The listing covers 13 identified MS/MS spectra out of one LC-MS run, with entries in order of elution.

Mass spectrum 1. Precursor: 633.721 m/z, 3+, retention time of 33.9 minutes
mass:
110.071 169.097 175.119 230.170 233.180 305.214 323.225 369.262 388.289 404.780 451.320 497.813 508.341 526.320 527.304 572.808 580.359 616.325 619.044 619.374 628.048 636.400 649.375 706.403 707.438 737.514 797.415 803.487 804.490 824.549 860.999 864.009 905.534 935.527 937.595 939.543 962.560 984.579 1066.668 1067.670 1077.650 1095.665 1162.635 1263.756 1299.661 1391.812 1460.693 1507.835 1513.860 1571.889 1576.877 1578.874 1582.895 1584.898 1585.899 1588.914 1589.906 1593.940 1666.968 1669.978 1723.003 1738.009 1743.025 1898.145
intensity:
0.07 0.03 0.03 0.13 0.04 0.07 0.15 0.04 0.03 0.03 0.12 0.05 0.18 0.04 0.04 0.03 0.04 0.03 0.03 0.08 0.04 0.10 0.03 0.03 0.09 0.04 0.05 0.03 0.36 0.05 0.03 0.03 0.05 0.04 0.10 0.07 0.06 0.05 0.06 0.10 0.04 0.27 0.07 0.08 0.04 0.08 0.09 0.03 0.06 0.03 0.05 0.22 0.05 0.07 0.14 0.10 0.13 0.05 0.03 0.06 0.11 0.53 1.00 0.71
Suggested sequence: [TMTpro]-K[TMTpro]AEGTPAQGK[TMTpro]
Probability correct: 99%
Share of listed intensity explained: 31%; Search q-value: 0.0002; Observed mass: 1898.141 Da
Matched peaks:
ion	m/z
y1	451.320
y2	508.341
y3	636.400
y4	707.438
y5	804.490
y6	905.534
y7	962.560
y9	1162.635
b1	737.514
b1++	369.262
b2++	404.780
b3	937.595
b4++	497.813
b5	1095.665
b7	1263.756
b8	1391.812
y3-NH3	619.374
b5-H2O	1077.650
a5	1067.670
parent-NH3+++	628.048
tag ion	305.214

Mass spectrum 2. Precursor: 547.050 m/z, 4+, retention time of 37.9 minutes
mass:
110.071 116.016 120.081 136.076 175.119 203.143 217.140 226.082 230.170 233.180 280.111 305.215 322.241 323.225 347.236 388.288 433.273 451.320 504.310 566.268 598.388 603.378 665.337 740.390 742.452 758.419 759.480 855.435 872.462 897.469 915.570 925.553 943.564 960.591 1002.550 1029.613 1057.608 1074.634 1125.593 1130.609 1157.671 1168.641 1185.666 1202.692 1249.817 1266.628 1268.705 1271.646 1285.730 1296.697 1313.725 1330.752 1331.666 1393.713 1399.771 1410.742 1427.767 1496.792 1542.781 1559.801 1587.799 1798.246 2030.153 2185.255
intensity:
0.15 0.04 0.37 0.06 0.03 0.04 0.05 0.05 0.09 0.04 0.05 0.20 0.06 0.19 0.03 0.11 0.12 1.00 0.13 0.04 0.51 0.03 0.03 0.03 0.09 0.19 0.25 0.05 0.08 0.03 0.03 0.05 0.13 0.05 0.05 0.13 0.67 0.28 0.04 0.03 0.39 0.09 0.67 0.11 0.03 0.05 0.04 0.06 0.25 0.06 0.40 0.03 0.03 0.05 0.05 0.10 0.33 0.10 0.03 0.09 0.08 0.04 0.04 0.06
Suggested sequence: [TMTpro]-QAVRPSNQQNC[Carbamidomethyl]FK[TMTpro]
Probability correct: 99%
Share of listed intensity explained: 75%; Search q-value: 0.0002; Observed mass: 2184.171 Da
Matched peaks:
ion	m/z
y1	451.320
y2	598.388
y3	758.419
y4	872.462
y8++	665.337
b1	433.273
b2	504.310
b3	603.378
b4	759.480
b6	943.564
b7	1057.608
b8	1185.666
b9	1313.725
b10	1427.767
b11	1587.799
y4-NH3	855.435
b4-NH3	742.452
b6-H2O	925.553
b8-NH3	1168.641
b9-NH3	1296.697
b10-NH3	1410.742
a6	915.570
a7	1029.613
a8	1157.671
a9	1285.730
a10	1399.771
a11	1559.801
imm F	120.081
tag ion	305.215

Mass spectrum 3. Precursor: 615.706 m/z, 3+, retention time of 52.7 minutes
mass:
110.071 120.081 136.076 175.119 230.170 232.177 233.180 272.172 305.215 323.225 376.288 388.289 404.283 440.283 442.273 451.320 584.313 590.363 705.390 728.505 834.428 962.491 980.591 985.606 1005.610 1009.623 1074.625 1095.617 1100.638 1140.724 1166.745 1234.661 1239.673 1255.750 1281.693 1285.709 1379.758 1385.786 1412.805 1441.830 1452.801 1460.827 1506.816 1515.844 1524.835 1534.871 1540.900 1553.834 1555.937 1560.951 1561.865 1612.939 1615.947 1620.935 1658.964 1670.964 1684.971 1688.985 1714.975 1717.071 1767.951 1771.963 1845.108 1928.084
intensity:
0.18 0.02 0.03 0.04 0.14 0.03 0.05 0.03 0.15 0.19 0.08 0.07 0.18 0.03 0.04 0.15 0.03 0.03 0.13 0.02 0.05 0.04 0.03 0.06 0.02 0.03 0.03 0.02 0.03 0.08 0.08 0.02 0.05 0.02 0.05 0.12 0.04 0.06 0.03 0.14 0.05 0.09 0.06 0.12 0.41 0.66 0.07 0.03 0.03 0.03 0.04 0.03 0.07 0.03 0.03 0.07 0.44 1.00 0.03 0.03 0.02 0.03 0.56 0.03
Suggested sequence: [TMTpro]-VWDEQK[TMTpro]K[TMTpro]
Probability correct: 90%
Share of listed intensity explained: 25%; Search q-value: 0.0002; Observed mass: 1844.096 Da
Matched peaks:
ion	m/z
y1	451.320
y4	1140.724
y5	1255.750
y6	1441.830
b1	404.283
b2	590.363
b3	705.390
b4	834.428
b5	962.491
a1	376.288
parent	1845.108
tag ion	305.215

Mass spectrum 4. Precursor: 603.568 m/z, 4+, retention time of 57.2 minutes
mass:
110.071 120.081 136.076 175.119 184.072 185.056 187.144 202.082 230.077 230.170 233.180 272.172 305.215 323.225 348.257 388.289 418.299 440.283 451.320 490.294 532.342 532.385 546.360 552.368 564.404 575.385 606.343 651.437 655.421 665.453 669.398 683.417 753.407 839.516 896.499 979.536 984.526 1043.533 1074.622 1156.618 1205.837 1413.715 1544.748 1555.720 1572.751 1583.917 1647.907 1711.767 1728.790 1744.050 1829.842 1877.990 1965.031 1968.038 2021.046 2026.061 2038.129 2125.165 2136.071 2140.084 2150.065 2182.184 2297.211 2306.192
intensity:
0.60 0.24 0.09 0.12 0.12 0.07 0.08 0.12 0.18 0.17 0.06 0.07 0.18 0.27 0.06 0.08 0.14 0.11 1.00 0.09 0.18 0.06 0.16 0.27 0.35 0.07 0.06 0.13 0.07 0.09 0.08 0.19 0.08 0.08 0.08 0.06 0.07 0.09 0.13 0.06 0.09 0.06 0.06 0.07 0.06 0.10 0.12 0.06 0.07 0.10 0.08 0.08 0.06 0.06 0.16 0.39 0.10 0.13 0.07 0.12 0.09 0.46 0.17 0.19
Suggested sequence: [TMTpro]-NDGSAERPYFMSSTLK[TMTpro]
Probability correct: 90%
Share of listed intensity explained: 27%; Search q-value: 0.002; Observed mass: 2410.243 Da
Matched peaks:
ion	m/z
y1	451.320
y2	564.404
y3	665.453
y5	839.516
y14	1877.990
b11	1572.751
b11-NH3	1555.720
b13-H2O	1728.790
b14-H2O	1829.842
a11	1544.748
imm F	120.081
imm Y	136.076
tag ion	305.215

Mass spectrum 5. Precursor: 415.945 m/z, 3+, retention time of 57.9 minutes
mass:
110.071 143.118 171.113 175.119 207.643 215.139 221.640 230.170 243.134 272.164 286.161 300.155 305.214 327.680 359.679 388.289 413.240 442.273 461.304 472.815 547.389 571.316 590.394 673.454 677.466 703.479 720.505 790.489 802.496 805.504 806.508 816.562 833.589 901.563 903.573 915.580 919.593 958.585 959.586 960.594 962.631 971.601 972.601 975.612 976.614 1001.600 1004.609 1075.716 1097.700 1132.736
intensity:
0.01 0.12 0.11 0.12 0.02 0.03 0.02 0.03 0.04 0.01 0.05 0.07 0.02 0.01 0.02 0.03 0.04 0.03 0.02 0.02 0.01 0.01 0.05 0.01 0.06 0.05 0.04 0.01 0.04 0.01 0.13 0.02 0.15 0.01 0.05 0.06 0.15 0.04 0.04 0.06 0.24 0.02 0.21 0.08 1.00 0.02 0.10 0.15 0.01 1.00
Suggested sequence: [Acetyl]-GLLSILRK[TMTpro]
Probability correct: 90%
Share of listed intensity explained: 8%; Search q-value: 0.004; Observed mass: 1244.813 Da
Matched peaks:
ion	m/z
y3	720.505
y4	833.589
b4	413.240
y2-NH3	590.394
y3-NH3	703.479
y4-NH3	816.562
tag ion	305.214

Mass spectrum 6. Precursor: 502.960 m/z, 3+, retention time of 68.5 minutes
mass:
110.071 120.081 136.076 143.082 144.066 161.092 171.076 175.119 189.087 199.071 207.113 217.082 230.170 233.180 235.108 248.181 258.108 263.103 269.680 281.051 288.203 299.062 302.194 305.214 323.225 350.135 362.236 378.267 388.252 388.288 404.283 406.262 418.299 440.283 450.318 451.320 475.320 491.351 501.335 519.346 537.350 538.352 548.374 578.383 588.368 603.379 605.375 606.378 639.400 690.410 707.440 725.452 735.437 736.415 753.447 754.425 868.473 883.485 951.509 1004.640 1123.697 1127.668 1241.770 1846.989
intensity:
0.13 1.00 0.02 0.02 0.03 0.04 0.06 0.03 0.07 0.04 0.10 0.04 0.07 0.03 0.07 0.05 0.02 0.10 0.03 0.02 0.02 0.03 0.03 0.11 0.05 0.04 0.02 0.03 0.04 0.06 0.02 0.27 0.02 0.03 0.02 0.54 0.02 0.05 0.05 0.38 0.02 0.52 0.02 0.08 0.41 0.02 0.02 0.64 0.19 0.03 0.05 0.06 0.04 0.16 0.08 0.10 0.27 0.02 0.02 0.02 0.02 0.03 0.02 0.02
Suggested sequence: [TMTpro]-TLSFDTSK[TMTpro]
Probability correct: 99%
Share of listed intensity explained: 84%; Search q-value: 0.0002; Observed mass: 1505.858 Da
Matched peaks:
ion	m/z
y1	451.320
y2	538.352
y2++	269.680
y3	639.400
y4	754.425
b1	406.262
b2	519.346
b3	606.378
b4	753.447
b5	868.473
y4-H2O	736.415
y5-H2O	883.485
b2-H2O	501.335
b3-H2O	588.368
b4-H2O	735.437
b6-H2O	951.509
a1	378.267
a2	491.351
a3	578.383
a4	725.452
internal TS-CO	161.092
internal TS-H2O	171.076
internal TS	189.087
internal DT-H2O	199.071
internal SF-CO	207.113
internal DT	217.082
internal SF	235.108
internal FD	263.103
internal SFD	350.135
imm F	120.081
tag ion	305.214

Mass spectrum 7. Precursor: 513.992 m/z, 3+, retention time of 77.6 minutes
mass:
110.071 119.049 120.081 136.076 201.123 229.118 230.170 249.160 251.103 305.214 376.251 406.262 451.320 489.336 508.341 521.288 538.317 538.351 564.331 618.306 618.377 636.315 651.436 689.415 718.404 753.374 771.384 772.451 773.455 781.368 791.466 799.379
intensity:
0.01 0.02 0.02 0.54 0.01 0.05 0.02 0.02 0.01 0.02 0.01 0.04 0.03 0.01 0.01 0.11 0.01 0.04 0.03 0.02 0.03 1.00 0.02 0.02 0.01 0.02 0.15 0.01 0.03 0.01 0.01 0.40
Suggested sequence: [TMTpro]-ALEATVLSK[TMTpro]
Probability correct: 90%
Share of listed intensity explained: 7%; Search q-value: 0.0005; Observed mass: 1538.954 Da
Matched peaks:
ion	m/z
y1	451.320
y2	538.351
y3	651.436
b1	376.251
b2	489.336
b3	618.377
b4	689.415
b5-H2O	772.451
tag ion	305.214

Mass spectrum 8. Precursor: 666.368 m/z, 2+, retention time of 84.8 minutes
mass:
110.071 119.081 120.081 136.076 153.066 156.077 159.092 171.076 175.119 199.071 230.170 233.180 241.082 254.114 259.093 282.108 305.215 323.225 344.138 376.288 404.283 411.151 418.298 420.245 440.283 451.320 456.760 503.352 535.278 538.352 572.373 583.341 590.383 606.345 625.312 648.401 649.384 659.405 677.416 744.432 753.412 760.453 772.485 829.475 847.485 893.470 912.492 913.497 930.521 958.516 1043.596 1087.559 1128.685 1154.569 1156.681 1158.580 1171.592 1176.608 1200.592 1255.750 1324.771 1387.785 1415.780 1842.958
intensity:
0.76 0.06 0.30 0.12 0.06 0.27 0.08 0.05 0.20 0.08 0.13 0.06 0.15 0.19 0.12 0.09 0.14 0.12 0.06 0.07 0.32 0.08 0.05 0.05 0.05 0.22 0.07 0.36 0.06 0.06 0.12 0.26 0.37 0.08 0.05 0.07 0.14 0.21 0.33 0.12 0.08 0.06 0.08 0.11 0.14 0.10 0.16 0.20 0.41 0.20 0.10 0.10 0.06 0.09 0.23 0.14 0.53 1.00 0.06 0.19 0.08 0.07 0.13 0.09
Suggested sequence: [TMTpro]-DSVFASFVR
Probability correct: 90%
Share of listed intensity explained: 10%; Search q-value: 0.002; Observed mass: 1330.721 Da
Matched peaks:
ion	m/z
y1	175.119
y8	912.492
b1	420.245
b3	606.345
b4	753.412
b6-H2O	893.470
imm F	120.081
tag ion	305.215

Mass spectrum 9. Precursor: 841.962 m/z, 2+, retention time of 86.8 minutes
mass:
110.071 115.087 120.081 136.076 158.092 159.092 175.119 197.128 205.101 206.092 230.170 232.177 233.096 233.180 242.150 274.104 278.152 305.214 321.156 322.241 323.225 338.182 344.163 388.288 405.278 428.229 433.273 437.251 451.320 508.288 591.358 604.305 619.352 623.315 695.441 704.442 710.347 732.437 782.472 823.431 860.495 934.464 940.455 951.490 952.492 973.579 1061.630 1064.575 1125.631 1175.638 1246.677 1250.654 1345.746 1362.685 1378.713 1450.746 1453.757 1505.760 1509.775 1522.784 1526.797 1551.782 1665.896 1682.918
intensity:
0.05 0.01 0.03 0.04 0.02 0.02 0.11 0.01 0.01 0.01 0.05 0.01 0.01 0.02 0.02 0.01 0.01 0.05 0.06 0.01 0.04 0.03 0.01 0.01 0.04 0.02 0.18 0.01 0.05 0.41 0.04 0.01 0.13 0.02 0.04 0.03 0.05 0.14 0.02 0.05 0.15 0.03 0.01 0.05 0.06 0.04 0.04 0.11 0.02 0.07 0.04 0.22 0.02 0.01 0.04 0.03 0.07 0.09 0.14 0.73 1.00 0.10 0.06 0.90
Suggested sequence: [TMTpro]-QWIQISDAVYR
Probability correct: 99%
Share of listed intensity explained: 53%; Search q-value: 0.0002; Observed mass: 1681.909 Da
Matched peaks:
ion	m/z
y1	175.119
y2	338.182
y3	437.251
y4	508.288
y5	623.315
y6	710.347
y7	823.431
y8	951.490
y9	1064.575
y10	1250.654
b1	433.273
b2	619.352
b3	732.437
b4	860.495
b5	973.579
b7	1175.638
b8	1246.677
b9	1345.746
y1-NH3	158.092
y2-NH3	321.156
y8-NH3	934.464
a1	405.278
a2	591.358
a3	704.442
parent	1682.918
internal SDA	274.104
internal WIQ	428.229
imm Y	136.076
imm W	159.092
tag ion	305.214
y8 isotope	952.492

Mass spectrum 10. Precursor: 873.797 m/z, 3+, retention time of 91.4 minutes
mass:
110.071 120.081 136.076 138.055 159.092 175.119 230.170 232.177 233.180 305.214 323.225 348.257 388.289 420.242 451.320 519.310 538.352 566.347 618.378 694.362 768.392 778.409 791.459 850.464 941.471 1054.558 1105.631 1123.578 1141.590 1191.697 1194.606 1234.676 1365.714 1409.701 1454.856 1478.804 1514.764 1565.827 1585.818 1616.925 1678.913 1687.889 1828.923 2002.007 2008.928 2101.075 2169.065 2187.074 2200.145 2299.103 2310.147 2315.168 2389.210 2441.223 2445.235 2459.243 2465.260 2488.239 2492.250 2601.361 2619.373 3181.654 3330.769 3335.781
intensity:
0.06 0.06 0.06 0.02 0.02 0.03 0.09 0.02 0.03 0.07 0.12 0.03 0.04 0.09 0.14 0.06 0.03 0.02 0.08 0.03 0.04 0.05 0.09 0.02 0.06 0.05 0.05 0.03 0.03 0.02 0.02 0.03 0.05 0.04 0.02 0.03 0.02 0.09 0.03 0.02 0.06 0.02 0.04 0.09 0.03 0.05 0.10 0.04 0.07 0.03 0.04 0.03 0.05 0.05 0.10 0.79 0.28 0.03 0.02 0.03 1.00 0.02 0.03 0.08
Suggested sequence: [TMTpro]-DVVC[Carbamidomethyl]YLSLMETGRPQDK[TMTpro]
Probability correct: 99%
Share of listed intensity explained: 50%; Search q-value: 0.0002; Observed mass: 2618.369 Da
Matched peaks:
ion	m/z
y1	451.320
y2	566.347
y4	791.459
y7	1105.631
y8	1234.676
y9	1365.714
y10	1478.804
y11	1565.827
y12	1678.913
y14	2002.007
y15	2101.075
y16	2200.145
b1	420.242
b2	519.310
b3	618.378
b4	778.409
b5	941.471
b6	1054.558
b7	1141.590
b10	1514.764
b13	1828.923
b16	2169.065
b7-H2O	1123.578
parent	2619.373
imm Y	136.076
tag ion	305.214

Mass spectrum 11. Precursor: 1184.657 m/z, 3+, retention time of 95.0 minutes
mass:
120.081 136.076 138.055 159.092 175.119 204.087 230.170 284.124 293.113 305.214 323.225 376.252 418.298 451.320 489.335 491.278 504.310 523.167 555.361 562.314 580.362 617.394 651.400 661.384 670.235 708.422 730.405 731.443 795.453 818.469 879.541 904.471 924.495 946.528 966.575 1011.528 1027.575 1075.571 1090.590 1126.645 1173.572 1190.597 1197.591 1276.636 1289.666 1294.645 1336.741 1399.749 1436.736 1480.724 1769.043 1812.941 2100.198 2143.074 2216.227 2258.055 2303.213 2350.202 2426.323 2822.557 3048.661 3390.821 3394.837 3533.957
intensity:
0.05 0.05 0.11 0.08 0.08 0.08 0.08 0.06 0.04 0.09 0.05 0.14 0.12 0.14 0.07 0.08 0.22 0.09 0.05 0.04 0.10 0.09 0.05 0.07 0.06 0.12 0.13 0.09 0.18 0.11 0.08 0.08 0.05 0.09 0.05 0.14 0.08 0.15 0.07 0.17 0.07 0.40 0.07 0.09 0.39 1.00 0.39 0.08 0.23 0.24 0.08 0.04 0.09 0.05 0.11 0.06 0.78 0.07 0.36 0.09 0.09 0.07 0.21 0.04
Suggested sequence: [TMTpro]-AQPEPSLVPGGDMSLK[TMTpro]PLC[Carbamidomethyl]SPGVAPALVR
Probability correct: 90%
Share of listed intensity explained: 22%; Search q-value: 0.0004; Observed mass: 3550.949 Da
Matched peaks:
ion	m/z
y1	175.119
y5	555.361
y9	879.541
y10	966.575
y13	1336.741
y14	1769.043
y17	2100.198
y25	2822.557
y27	3048.661
b1	376.252
b2	504.310
b4	730.405
b7	1027.575
b8	1126.645
b16	2216.227
tag ion	305.214

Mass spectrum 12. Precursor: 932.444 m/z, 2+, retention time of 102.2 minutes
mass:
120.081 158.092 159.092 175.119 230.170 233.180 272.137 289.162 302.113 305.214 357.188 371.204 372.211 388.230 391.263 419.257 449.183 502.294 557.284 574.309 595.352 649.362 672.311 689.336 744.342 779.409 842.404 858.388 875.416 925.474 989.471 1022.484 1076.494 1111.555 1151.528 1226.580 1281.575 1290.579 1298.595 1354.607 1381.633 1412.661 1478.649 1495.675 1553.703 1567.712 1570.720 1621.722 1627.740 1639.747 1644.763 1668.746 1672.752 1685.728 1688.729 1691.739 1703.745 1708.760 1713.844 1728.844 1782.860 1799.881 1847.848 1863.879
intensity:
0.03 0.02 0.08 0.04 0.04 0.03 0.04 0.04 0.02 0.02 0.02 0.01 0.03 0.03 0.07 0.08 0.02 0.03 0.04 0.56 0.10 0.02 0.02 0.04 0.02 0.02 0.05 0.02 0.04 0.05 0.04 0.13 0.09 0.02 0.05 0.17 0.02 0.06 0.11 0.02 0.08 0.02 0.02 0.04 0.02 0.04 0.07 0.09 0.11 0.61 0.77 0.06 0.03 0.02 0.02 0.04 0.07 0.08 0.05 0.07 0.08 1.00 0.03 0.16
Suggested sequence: [TMTpro]-NM[Oxidation]FEFWDWVGGR
Probability correct: 99%
Share of listed intensity explained: 38%; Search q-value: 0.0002; Observed mass: 1862.873 Da
Matched peaks:
ion	m/z
y1	175.119
y3	289.162
y4	388.230
y5	574.309
y6	689.336
y7	875.416
y8	1022.484
y9	1151.528
y10	1298.595
b1	419.257
b4	842.404
b5	989.471
b7	1290.579
y1-NH3	158.092
y3-NH3	272.137
y4-NH3	371.204
y5-NH3	557.284
y6-NH3	672.311
y7-NH3	858.388
y10-NH3	1281.575
y11-CH4SO	1381.633
b2-CH4SO	502.294
b3-CH4SO	649.362
b5-CH4SO	925.474
b6-CH4SO	1111.555
b7-CH4SO	1226.580
b8-CH4SO	1412.661
b11-NH3	1672.752
a1	391.263
parent	1863.879
internal FWD	449.183
imm F	120.081
imm W	159.092
tag ion	305.214

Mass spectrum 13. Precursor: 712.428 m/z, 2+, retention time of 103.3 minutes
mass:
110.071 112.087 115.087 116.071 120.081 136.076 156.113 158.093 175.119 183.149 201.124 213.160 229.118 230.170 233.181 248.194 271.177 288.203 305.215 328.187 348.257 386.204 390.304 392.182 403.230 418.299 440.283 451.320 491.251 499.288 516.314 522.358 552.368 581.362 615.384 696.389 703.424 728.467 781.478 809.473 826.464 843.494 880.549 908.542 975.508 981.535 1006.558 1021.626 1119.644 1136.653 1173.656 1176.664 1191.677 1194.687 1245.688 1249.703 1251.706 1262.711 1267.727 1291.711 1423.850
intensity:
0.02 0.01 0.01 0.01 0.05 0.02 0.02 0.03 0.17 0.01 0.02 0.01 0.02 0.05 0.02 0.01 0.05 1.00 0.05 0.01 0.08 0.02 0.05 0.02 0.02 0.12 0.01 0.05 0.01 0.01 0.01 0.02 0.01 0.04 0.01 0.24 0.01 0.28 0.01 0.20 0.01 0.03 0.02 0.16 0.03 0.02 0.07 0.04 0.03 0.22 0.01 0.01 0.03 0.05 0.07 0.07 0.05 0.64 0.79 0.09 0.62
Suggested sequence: [TMTpro]-LYDLVIDLR
Probability correct: 99%
Share of listed intensity explained: 62%; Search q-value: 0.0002; Observed mass: 1422.841 Da
Matched peaks:
ion	m/z
y1	175.119
y2	288.203
y3	403.230
y4	516.314
y5	615.384
y6	728.467
y7	843.494
y8	1006.558
b1	418.299
b2	581.362
b3	696.389
b4	809.473
b5	908.542
b6	1021.626
b7	1136.653
y1-NH3	158.093
y2-NH3	271.177
y3-NH3	386.204
y4-NH3	499.288
y7-NH3	826.464
a1	390.304
a4	781.478
a5	880.549
parent-H2O++	703.424
parent	1423.850
internal DL-CO	201.124
internal LV	213.160
internal DL	229.118
internal DLV	328.187
internal YDL	392.182
internal YDLV	491.251
imm R-NH3	112.087
imm Y	136.076
tag ion	305.215

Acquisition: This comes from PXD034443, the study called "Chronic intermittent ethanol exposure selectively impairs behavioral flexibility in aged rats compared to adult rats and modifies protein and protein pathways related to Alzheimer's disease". The sample was prepared from Rattus norvegicus. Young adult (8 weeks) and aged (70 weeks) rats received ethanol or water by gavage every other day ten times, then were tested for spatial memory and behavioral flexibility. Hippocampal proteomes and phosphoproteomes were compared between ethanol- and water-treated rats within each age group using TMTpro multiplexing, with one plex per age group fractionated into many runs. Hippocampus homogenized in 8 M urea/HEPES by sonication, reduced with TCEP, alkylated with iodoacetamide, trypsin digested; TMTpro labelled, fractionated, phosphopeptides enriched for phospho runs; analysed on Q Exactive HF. Conditions of this sample: material: hippocampus; time: young adult (8 weeks old at start); tmt mix: ethanol gavage and water gavage rats; fraction: 9. Cleavage enzyme: trypsin. Source instrument: Q Exactive HF.